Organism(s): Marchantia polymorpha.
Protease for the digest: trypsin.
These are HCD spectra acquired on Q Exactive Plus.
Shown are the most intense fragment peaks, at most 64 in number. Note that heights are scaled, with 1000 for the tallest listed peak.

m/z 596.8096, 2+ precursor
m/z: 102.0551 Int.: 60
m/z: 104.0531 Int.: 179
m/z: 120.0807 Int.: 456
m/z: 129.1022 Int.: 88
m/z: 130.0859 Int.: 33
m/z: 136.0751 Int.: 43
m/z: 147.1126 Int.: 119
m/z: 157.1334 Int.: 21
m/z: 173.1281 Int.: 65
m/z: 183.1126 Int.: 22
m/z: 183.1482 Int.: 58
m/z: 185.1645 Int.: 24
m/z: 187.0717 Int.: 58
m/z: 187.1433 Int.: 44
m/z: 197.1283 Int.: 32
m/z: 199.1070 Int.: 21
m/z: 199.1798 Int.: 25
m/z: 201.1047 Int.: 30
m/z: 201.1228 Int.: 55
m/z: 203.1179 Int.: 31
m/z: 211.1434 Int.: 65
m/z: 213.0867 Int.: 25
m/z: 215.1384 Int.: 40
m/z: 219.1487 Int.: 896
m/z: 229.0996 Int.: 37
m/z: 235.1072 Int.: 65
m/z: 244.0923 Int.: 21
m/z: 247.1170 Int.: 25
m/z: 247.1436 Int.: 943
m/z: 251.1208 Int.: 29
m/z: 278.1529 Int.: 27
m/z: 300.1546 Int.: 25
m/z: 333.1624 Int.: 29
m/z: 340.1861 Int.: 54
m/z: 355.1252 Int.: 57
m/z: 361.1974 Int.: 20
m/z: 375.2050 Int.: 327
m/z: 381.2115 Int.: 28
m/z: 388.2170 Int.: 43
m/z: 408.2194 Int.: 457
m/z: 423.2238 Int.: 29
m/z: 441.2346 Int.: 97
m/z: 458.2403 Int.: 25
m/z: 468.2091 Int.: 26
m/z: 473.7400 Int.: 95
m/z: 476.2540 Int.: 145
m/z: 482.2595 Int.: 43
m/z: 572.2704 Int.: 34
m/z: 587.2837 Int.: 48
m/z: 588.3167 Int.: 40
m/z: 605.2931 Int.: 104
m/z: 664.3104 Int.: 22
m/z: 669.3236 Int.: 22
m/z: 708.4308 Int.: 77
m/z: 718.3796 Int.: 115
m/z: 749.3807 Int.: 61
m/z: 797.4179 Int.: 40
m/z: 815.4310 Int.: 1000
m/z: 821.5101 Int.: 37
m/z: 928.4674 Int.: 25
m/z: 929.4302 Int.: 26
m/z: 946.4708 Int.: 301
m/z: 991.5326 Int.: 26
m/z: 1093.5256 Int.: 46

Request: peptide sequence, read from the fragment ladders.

For the precursor at m/z 596.8096 in charge state 2+, the neutral mass is 1191.605 Da.

y series, read from the C-terminus, starting from water plus a proton (19.018):
y1 147.1126: +128.0948 = K
y2 278.1529: +131.0403 = M
y3 375.2050: +97.0521 = P
y4 476.2540: +101.0490 = T
y5 605.2931: +129.0391 = E
y6 718.3796: +113.0865 = L/I
y7 815.4310: +97.0514 = P
y8 946.4708: +131.0398 = M
Step from the last y ion to MH+: 246.14 = maybe F + V; order not shown

b-ion ladder, read starting at the N-terminus, from a single proton (1.007):
b2 247.1436: +246.1363 = maybe F + V; order not shown
b ion 588.3167: +341.1731 = a gap (residues unknown)

These singly charged ions give only part of the sequence: <246.1363>MPLETPMK. Mass does not tell L from I, so L stands for either.

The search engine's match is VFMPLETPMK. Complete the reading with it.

Gap 246.1363 -> VF (246.137)
Total: 1191.603 Da calculated, 1191.605 Da from the precursor.

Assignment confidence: 0.99
Matched peaks:
102.0551 imm(E)
104.0531 imm(M)
120.0807 imm(F)
129.1022 y1-H2O
130.0859 y1-NH3
147.1126 y1
183.1482 int. PL-CO
199.1070 int. TP
201.1047 int. MP-CO
211.1434 int. PL
219.1487 a2
229.0996 int. MP
247.1436 b2
278.1529 y2
340.1861 int. PLE
375.2050 y3
408.2194 y7^2+
441.2346 int. PLET
458.2403 y4-H2O
473.7400 y8^2+
476.2540 y4
587.2837 y5-H2O
588.3167 b5
605.2931 y5
669.3236 int. PLETPM
718.3796 y6
797.4179 y7-H2O
815.4310 y7
928.4674 y8-H2O
946.4708 y8